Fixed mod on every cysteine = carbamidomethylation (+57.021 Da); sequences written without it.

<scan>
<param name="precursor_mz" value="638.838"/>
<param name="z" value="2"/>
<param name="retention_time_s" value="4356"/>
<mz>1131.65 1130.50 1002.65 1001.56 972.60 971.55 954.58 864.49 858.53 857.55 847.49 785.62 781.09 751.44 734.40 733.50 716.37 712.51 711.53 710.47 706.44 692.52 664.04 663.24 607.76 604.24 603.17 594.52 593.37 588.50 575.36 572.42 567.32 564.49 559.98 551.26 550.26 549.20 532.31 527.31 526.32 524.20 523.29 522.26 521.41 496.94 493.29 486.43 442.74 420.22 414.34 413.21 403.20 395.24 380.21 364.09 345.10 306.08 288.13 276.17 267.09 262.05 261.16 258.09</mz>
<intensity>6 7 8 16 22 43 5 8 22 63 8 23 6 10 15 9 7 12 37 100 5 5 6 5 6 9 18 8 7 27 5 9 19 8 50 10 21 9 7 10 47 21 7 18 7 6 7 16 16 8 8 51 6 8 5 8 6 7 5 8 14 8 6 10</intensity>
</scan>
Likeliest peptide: TGFNFALIHEK - 99%
Modified residues: none
Share of listed intensity explained: 72%
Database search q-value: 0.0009
Protein: DHH family phosphoesterase (mhp006, Q602E4)
Position in protein: 189-199
Taxon: Mesomycoplasma hyopneumoniae
Neutral mass: 1275.661 Da
Order taken from the database: A6-L7
Ion assignments: 258.09 -> y2-H2O, 276.17 -> y2, 288.13 -> b3-H2O, 306.08 -> b3, 395.24 -> y3-H2O, 403.20 -> b4-NH3, 413.21 -> y3, 414.34 -> y3 iso1, 420.22 -> b4, 486.43 -> y8^2+, 526.32 -> y4, 527.31 -> y4 iso1, 549.20 -> b5-H2O, 550.26 -> b5-NH3, 551.26 -> b5-NH3 iso1, 559.98 -> y9^2+, 567.32 -> b5, 588.50 -> y10^2+, 692.52 -> y6-H2O, 710.47 -> y6, 711.53 -> y6 iso1, 733.50 -> b7-H2O, 734.40 -> b7-NH3, 751.44 -> b7, 847.49 -> b8-NH3, 857.55 -> y7, 858.53 -> y7 iso1, 864.49 -> b8, 954.58 -> y8-NH3, 971.55 -> y8, 972.60 -> y8 iso1, 1001.56 -> b9, 1002.65 -> b9 iso1, 1130.50 -> b10, 1131.65 -> b10 iso1

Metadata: Organisms in this study: Mesomycoplasma hyopneumoniae 232 and Mycoplasma feriruminatoris. Experimental condition: strain: 232; material: cells; medium: Hayflick medium without glucose with 0.5% sodium pyruvate; time: 48 h growth. Digest: trypsin. For these measurements the instrument was LTQ Orbitrap Velos and fragmentation was done by CID. Low-resolution MS/MS; allow 0.5 m/z on fragment masses.